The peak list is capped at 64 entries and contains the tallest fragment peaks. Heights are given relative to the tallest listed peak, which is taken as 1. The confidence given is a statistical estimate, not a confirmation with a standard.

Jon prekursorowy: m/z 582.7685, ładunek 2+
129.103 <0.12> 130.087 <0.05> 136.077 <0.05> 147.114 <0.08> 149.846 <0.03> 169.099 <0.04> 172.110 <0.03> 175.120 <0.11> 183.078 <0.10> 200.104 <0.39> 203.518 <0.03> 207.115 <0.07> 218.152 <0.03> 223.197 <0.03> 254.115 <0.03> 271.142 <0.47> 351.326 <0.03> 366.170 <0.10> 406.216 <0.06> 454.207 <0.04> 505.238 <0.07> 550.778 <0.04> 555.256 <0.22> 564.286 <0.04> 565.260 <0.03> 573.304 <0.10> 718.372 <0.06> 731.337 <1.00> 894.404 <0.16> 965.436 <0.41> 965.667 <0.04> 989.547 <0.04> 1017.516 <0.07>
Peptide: AQAYPEGSADR
Posterior probability: 0.99
Elemental formula: C48H73N15O19
Calculated mass: 1163.5207 Da
Mass error: +1.5 ppm
Source protein: GDP-mannose 4,6-dehydratase (gmd, A0A8S0WKS7)
Location: 367-377
Measured neutral mass: 1163.522 Da
Residues whose order the peaks leave open: A1-Q2, P5-E6, G7-D10
Labelled peaks: imm Y 136.077, a2 172.110, y1 175.120, b2-NH3 183.078, b2 200.104, b3-NH3 254.115, b3 271.142, y7++ 366.170, y5 505.238, y7 731.337, y8 894.404, y9 965.436

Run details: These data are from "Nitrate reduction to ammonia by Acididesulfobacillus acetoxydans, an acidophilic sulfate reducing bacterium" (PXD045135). The sample was obtained from Acididesulfobacillus acetoxydans. The sample: strain: DSM 29876; material: cells; medium: anoxic basal medium with glycerol and yeast extract; time: mid-exponential phase; treatment: nitrate as electron acceptor (20 mM nitrate). Proteolysis was carried out with trypsin. Instrument: Orbitrap Exploris 480, HCD.